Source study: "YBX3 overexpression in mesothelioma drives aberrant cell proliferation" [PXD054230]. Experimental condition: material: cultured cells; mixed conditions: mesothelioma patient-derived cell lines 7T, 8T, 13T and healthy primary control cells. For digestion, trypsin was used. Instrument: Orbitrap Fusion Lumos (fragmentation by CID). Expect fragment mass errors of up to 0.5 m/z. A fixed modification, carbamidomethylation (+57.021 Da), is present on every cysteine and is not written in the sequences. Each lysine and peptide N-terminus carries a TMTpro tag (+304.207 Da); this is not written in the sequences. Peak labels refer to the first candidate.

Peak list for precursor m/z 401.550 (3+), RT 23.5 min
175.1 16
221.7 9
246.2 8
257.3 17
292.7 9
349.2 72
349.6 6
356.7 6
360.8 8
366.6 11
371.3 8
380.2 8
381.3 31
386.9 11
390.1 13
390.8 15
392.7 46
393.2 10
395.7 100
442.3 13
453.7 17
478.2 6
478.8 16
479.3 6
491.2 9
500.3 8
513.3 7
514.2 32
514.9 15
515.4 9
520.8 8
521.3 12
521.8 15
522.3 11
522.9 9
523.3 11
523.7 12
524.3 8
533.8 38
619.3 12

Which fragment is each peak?
175.1 → y(1) +R
491.2 → y(4) +CVG
246.2 → y(4)(2+)
619.3 → y(5) +Q
381.3 → y(7)(2+) +AA
442.3 → b(1) +H
221.7 → b(1)(2+)
513.3 → b(2) +A
257.3 → b(2)(2+)
292.7 → b(3)(2+) +A
356.7 → b(4)(2+) +Q
514.9 → b(7)(2+) +CVG
395.7 → parent-H2O(3+)

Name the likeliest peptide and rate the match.
#1 HAAQCVGR (prob. 95%)

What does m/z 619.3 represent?
The peak at m/z 619.3 is the ion y(5), which here means the last 5 residues (QCVGR), charge 1+.

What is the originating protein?
General transcription and DNA repair factor IIH helicase subunit XPD (ERCC2, P18074), residues 659 to 666.

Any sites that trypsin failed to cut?
Zero missed sites.